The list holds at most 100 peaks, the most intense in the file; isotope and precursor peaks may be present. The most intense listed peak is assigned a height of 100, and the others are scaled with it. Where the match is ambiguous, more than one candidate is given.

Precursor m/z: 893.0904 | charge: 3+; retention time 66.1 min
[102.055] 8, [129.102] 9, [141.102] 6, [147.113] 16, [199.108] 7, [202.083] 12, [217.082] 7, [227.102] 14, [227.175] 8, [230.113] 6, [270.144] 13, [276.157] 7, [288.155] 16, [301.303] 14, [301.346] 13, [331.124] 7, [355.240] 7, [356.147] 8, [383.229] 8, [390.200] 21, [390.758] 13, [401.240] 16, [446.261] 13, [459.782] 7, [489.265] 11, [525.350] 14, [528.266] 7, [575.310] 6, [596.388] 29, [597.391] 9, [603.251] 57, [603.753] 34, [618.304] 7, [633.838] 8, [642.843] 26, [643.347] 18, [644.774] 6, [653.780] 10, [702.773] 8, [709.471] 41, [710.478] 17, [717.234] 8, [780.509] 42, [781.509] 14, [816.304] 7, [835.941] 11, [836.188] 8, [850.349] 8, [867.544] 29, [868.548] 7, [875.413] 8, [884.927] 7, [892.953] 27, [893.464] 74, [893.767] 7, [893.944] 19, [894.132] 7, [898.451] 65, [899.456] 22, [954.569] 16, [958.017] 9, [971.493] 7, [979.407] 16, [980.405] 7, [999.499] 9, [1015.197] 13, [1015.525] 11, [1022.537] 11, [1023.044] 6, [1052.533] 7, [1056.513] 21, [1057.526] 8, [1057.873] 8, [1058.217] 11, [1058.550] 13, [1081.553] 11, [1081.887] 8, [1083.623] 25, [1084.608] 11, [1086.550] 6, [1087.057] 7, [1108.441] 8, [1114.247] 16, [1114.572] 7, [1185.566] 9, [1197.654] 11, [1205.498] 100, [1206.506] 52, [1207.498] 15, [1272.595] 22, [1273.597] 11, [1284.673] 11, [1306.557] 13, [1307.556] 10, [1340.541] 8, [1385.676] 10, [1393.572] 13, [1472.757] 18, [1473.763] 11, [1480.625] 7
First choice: RLAALALASSENSSTPEECEEVNEK [confident]
Precursor mass error: -2.0 ppm; Bonds covered: 19 of 24; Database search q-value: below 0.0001; Protein match: Nucleolar protein 56 (Nop56, Q9D6Z1); Protein's organism: Mus musculus; Stretches of unproven order: R1-L5, C19-E20
Matched peaks: 102.055 -> imm(E), 129.102 -> y1-H2O, 147.113 -> y1, 199.108 -> int TP, 202.083 -> int NS, 217.082 -> int SE, 227.102 -> int PE, 276.157 -> y2, 331.124 -> int SEN, 355.240 -> b7^2, 356.147 -> int PEE, 390.200 -> y3, 390.758 -> b8^2, 489.265 -> y4, 525.350 -> b5, 596.388 -> b6, 597.391 -> b6 iso1, 603.251 -> y10^2, 603.753 -> y10^2 iso1, 618.304 -> y5, 633.838 -> b13-H2O^2, 642.843 -> b13^2, 643.347 -> b13^2 iso1, 644.774 -> y11-H2O^2, 653.780 -> y11^2, 709.471 -> b7, 710.478 -> b7 iso1, 717.234 -> int PEECEE, 780.509 -> b8, 781.509 -> b8 iso1, 850.349 -> y7, 867.544 -> b9, 868.548 -> b9 iso1, 954.569 -> b10, 979.407 -> y8, 980.405 -> y8 iso1, 1083.623 -> b11, 1108.441 -> y9, 1197.654 -> b12, 1205.498 -> y10, 1206.506 -> y10 iso1, 1284.673 -> b13, 1306.557 -> y11, 1307.556 -> y11 iso1, 1393.572 -> y12, 1472.757 -> b15, 1473.763 -> b15 iso1, 1480.625 -> y13

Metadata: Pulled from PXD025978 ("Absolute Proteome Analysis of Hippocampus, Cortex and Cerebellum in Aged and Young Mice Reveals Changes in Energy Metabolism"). The sample material stems from Mus musculus. Sample details: strain: C57BL/10J; extract: SDS lysate, MED FASP LysC and trypsin digest. The proteins had been digested by trypsin. Fragment spectra were generated by HCD and measured on Q Exactive HF.